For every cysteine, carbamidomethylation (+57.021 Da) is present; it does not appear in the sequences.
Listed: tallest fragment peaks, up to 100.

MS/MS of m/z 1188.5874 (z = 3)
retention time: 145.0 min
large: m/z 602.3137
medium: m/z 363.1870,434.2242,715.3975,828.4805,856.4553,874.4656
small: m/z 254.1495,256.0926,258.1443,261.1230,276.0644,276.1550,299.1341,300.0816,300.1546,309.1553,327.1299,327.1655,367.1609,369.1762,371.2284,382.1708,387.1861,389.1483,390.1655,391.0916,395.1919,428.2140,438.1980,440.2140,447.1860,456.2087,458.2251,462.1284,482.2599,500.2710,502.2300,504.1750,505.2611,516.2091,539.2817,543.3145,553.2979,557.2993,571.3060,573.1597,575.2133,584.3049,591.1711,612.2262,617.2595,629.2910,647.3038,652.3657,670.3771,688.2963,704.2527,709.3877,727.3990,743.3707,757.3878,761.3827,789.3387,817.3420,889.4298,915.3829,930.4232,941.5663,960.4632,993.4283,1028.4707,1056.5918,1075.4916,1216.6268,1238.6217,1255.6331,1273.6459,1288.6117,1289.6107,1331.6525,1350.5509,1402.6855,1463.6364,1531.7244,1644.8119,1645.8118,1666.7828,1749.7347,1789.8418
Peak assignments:
  276.1550 y2 +EK
  363.1870 y3 +S
  434.2242 y4 +A
  505.2611 y5 +A
  602.3137 y6 +P
  715.3975 y7 +I
  828.4805 y8 +L
  941.5663 y9 +I
  1056.5918 y10 +D
  1216.6268 y11 +C
  1331.6525 y12 +D
  1402.6855 y13 +A
  1531.7244 y14 +E
  1644.8119 y15 +L
  300.1546 b3 +LAN[Deamidated]
  458.2251 b5 +GT
  571.3060 b6 +I
  670.3771 b7 +V
  727.3990 b8 +G
  874.4656 b9 +F
  1273.6459 b13
  258.1443 y2-H2O
  584.3049 y6-H2O
  1288.6117 y24-NH3 2+
  440.2140 b5-H2O
  553.2979 b6-H2O
  652.3657 b7-H2O
  709.3877 b8-H2O
  856.4553 b9-H2O
  1255.6331 b13-H2O
  543.3145 a6
  261.1230 int(PY)
  276.0644 int(DC)
  299.1341 int(PNS)
  327.1655 int(PAAS)
  371.2284 int(GTIV)
  387.1861 int(N[Deamidated]GTI)
  389.1483 int(CDI)
  390.1655 int(PYE)
  391.0916 int(DCD)
  447.1860 int(PYEG)
  456.2087 int(PAASE)
  462.1284 int(ADCD)
  502.2300 int(CDIL)
  504.1750 int(DCDI)
  647.3038 int(PYEGSI)
  1645.8118 y15 isotope
Top candidate: LAN[Deamidated]GTIVGFPNSTPYEGSILEADCDILIPAASEK
Confidence: strong
Modified residues: deamidation on N3
Chemical formula: C157H247N37O55S
Error: +0.4 ppm
Bonds covered: 21 of 33
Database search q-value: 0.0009
Taxon: Dicentrarchus labrax

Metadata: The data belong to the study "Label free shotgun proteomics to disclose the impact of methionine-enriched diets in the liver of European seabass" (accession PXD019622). Biological source: Dicentrarchus labrax. Sample details: material: liver; time: 85 days of feeding. The digest was prepared with trypsin. Recorded on Q Exactive.